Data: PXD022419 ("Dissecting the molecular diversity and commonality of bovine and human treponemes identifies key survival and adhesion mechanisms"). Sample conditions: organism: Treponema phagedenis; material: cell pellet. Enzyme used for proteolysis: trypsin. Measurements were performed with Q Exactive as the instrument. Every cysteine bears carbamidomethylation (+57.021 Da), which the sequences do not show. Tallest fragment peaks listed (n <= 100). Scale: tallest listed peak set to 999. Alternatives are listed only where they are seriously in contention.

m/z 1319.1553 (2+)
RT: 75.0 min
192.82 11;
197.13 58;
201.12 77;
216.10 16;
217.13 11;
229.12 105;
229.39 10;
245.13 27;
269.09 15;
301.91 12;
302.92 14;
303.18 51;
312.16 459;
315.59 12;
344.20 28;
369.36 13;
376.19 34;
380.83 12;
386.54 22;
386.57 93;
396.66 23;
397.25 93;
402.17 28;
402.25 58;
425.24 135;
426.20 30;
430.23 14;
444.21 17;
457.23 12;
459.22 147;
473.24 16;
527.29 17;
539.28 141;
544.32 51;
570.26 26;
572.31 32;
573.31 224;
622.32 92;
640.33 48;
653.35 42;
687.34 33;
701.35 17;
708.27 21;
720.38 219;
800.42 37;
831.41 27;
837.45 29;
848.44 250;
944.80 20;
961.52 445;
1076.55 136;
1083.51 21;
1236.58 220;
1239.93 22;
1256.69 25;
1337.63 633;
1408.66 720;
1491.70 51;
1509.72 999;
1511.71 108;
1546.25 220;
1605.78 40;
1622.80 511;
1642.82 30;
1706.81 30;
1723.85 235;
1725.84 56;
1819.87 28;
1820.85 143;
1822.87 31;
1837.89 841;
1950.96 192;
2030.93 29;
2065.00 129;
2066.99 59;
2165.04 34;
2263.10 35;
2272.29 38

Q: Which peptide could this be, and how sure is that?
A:
- VEFPVDINTLTATCDIQFGNVQR: almost certain

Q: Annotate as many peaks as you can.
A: 197.13 = int PV, 201.12 = a2, 216.10 = int NT, 217.13 = int FP-28, 229.12 = b2, 245.13 = int FP, 303.18 = y2, 312.16 = int PVD, 344.20 = int FPV, 376.19 = b3, 402.25 = y3, 425.24 = int PVDI, 430.23 = int NTLT, 459.22 = int FPVD, 473.24 = b4, 539.28 = int PVDIN, 544.32 = a5, 572.31 = b5, 573.31 = y5, 640.33 = int PVDINT, 687.34 = b6, 720.38 = y6, 800.42 = b7, 831.41 = y7-17, 848.44 = y7, 961.52 = y8, 1076.55 = y9, 1236.58 = y10, 1337.63 = y11, 1408.66 = y12, 1491.70 = y13-18, 1509.72 = y13, 1605.78 = y14-17, 1622.80 = y14, 1706.81 = y15-17, 1723.85 = y15, 1819.87 = y16-18, 1820.85 = y16-17, 1837.89 = y16, 1950.96 = y17, 2065.00 = b18

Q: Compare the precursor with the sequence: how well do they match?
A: The calculated value is m/z 1319.1525, and the resulting error is +2.1 ppm.

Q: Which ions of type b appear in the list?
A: b2, b3, b4, b5, b6, b7 and b18.

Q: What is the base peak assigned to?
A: What appears at m/z 1509.72 is y13, namely the last 13 residues (TATCDIQFGNVQR), charge 1+.

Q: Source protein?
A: Alpha-mannosidase (FUT82_03790, A0AAE6ISU0, Treponema phagedenis), residues 823 to 845; number of other genes with the same peptide: 1.